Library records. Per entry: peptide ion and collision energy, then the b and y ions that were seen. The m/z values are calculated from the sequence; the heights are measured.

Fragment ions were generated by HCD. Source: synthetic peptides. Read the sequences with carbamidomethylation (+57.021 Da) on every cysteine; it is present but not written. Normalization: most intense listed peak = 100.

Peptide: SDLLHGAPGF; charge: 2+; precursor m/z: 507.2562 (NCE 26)
166.086   30 y1
203.066   5 b2
223.108   5 y2
316.150   4 b3
320.160   88 y3
347.680   2 b7(2+)
391.198   1 y4
396.206   9 b8(2+)
406.227   2 y8(2+)
424.717   5 b9(2+)
429.234   1 b4
448.219   1 y5
463.740   1 y9(2+)
566.293   8 b5
585.278   4 y6
623.315   11 b6
694.352   100 b7
698.362   6 y7
791.405   2 b8
811.446   8 y8
848.426   34 b9
926.473   1 y9

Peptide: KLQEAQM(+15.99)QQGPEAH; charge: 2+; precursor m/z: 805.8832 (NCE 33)
156.077   100 y1
227.114   43 y2
242.186   8 b2
356.156   4 y3
370.245   14 b3
453.209   24 y4
457.195   2 y8(2+)
487.242   1 b8(2+)
499.287   10 b4
510.231   48 y5
521.225   1 y9(2+)
551.271   1 b9(2+)
570.325   9 b5
579.782   4 b10(2+)
621.264   13 y11(2+)
638.289   6 y6
685.294   5 y12(2+)
692.830   3 b12(2+)
698.383   10 b6
728.348   1 b13(2+)
741.836   2 y13(2+)
766.348   6 y7
845.419   4 b7
913.383   8 y8
973.477   5 b8
1041.442   4 y9
1101.536   8 b9
1112.479   9 y10
1158.557   5 b10
1241.521   6 y11
1369.580   1 y12
1384.653   3 b12
1455.690   3 b13
1482.664   1 y13

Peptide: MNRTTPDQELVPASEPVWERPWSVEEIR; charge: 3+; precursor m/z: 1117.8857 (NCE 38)
175.119   74 y1
246.091   6 b2
288.203   7 y2
402.192   15 b3
472.716   12 b8(2+)
503.239   9 b4
537.238   24 b9(2+)
586.315   90 y9(2+)
593.780   11 b10(2+)
604.287   25 b5
650.836   8 y10(2+)
732.389   7 y6
743.875   14 y11(2+)
816.367   100 b7
841.936   55 y13(2+)
944.425   16 b8
1015.521   36 y8
1034.018   20 y17(2+)
1073.468   68 b9
1140.095   8 y19(2+)
1171.622   57 y9
1186.552   38 b10
1285.620   68 b11
1300.664   9 y10
1486.744   10 y11
1669.785   14 b15
1682.865   8 y13

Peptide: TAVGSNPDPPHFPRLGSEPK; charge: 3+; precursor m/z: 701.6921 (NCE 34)
147.113   4 y1
173.092   21 b2
244.166   14 y2
329.182   2 b4
416.214   1 b5
584.317   16 y10(2+)
632.844   15 y11(2+)
681.370   100 y12(2+)
738.883   1 y13(2+)
787.410   6 y14(2+)
844.431   1 y15(2+)
883.500   14 y8
916.458   7 y17(2+)
965.992   1 y18(2+)
1030.568   7 y9
1167.627   5 y10
1264.680   7 y11
1361.732   10 y12

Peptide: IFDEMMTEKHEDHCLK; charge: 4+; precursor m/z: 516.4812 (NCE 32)
147.113   31 y1
260.197   12 y2
261.160   19 b2
279.147   4 y4(2+)
376.187   6 b3
420.228   16 y3
469.711   20 y7(2+)
476.552   5 y11(3+)
520.232   9 y12(3+)
533.759   18 y8(2+)
557.286   31 y4
563.246   5 y13(3+)
563.251   5 b9(2+)
598.280   20 y9(2+)
601.588   32 y14(3+)
648.804   72 y10(2+)
650.611   28 y15(3+)
672.313   17 y5
714.324   100 y11(2+)
779.844   78 y12(2+)
801.356   19 y6
844.365   57 y13(2+)
901.879   56 y14(2+)
938.415   26 y7
1066.510   11 y8

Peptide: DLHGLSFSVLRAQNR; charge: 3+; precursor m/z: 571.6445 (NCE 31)
175.119   8 y1
212.103   10 b4(2+)
229.118   2 b2
366.177   14 b3
423.199   4 b4
472.275   1 y8(2+)
488.258   10 y4
536.283   2 b5
545.809   3 y9(2+)
589.325   15 y10(2+)
644.359   1 y5
645.867   12 y11(2+)
674.378   100 y12(2+)
712.886   1 b13(2+)
742.908   19 y13(2+)

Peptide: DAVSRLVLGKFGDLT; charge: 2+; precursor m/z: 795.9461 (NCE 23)
120.066   1 y1
187.071   3 b2
233.150   2 y2
286.140   5 b3
520.317   2 b10(2+)
552.266   21 y5
593.851   27 b11(2+)
622.362   11 b12(2+)
642.357   6 b6
653.380   3 y12(2+)
679.875   100 b13(2+)
680.361   46 y6
702.914   4 y13(2+)
736.417   70 b14(2+)
737.383   23 y7
738.433   41 y14(2+)
741.425   34 b7
850.467   13 y8
854.509   41 b8
911.531   7 b9
1039.626   17 b10
1186.694   3 b11

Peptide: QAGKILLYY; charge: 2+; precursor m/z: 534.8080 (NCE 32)
182.081   100 y1
200.103   9 b2
257.124   2 b3
345.145   93 y2
385.219   6 b4
435.260   11 y7(2+)
444.271   5 b8(2+)
458.229   2 y3
498.303   6 b5
611.388   13 b6
724.472   19 b7
869.513   22 y7
887.535   7 b8
940.550   3 y8

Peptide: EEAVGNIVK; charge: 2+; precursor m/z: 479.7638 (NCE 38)
147.113   43 y1
246.181   44 y2
259.092   22 b2
315.203   2 y6(2+)
330.130   5 b3
359.265   13 y3
473.308   8 y4
530.330   100 y5
629.398   27 y6
700.435   27 y7
829.478   2 y8